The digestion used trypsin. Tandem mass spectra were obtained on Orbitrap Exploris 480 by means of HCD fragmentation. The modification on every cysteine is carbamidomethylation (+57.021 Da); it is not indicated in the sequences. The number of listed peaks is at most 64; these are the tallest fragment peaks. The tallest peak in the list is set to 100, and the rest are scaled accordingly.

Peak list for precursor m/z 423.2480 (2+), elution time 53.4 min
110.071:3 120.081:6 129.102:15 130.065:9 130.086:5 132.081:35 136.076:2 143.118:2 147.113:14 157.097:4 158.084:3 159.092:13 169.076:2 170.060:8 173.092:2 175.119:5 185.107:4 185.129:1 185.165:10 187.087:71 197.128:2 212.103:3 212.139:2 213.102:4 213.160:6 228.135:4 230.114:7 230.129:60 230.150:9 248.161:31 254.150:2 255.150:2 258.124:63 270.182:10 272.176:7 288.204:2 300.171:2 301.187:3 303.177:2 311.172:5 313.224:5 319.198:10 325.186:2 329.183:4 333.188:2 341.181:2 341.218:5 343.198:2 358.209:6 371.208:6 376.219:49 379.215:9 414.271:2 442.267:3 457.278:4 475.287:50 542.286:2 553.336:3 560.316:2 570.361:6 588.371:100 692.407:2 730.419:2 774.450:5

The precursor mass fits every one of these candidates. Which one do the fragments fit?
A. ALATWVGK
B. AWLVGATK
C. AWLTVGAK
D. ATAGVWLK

Answer: B
In terms of matched b and y ions, the counts are 3 for A, 9 for B, 6 for C and 3 for D.

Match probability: 0.99
Fragment ions: {"129.10": "y1-H2O", "130.09": "y1-NH3", "147.11": "y1", "157.10": "internal-VG", "159.09": "W immonium", "173.09": "internal-AT", "185.17": "internal-LV-CO", "212.10": "internal-GAT-H2O", "213.16": "internal-LV", "228.14": "internal-VGA", "230.11": "internal-GAT", "230.13": "a2", "230.15": "y2-H2O", "248.16": "y2", "258.12": "b2", "270.18": "internal-LVG", "272.18": "internal-WL-CO", "300.17": "internal-WL", "301.19": "y3-H2O", "319.20": "y3", "329.18": "internal-VGAT", "341.22": "internal-LVGA", "358.21": "y4-H2O", "371.21": "b3", "376.22": "y4", "379.22": "y7-NH3^2", "457.28": "y5-H2O", "475.29": "y5", "570.36": "y6-H2O", "588.37": "y6", "774.45": "y7"}